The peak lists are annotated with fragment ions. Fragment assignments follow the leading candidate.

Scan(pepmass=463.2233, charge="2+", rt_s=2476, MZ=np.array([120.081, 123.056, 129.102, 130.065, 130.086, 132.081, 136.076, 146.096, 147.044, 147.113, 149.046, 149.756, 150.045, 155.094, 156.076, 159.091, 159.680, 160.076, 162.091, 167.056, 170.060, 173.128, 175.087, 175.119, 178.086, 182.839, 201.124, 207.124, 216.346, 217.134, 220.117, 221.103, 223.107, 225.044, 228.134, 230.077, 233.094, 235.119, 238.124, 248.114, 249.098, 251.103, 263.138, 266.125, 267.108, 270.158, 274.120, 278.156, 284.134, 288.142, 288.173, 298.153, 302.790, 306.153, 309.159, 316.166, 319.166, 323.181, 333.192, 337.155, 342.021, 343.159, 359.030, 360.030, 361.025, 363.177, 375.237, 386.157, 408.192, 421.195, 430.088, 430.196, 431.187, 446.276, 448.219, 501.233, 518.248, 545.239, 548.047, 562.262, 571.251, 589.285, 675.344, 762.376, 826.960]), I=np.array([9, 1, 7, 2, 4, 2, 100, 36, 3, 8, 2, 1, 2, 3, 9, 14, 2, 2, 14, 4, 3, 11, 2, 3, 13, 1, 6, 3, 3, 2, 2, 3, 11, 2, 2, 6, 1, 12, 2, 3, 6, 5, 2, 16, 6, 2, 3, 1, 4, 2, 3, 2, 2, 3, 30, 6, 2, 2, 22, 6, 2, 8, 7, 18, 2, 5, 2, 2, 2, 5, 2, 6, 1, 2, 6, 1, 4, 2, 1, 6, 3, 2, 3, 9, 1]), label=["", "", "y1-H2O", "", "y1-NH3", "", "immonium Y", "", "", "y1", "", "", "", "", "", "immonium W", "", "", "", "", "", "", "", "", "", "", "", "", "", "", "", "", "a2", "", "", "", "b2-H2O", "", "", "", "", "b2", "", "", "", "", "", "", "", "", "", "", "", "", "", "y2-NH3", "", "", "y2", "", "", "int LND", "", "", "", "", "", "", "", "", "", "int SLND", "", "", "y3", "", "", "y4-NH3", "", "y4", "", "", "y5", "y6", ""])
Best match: YSLNDWK
Confidence: very strong, 99%
PTMs: none
Formula: C43H60N10O13
Calculated monoisotopic mass: 924.4341 Da
Precursor mass error: -2.3 ppm
Intensity explained: 40%
Bonds covered: 6 of 6
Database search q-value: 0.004
Order not shown by the fragments: none

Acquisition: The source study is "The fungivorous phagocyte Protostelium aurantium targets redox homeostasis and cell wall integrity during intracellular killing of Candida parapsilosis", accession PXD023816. The study's record names Lodderomyces parapsilosis and Planoprotostelium fungivorum. The study examines how the fungivorous amoeba Protostelium aurantium kills the pathogenic yeast Candida parapsilosis. Intracellular vesicles (cytoplasmic granules) of amoebae fed on C. parapsilosis were isolated, acid-extracted and analysed by proteomics to identify fungolytic vesicular proteins. Sample details: material: amoeba trophozoite cytoplasmic granules; medium: 2 mM phosphate buffer with Candida parapsilosis as food; extract: 2% acetic acid extract of membrane pellet, 10 kDa concentrated. The proteins had been digested by trypsin. The mass spectrometer was Q Exactive HF.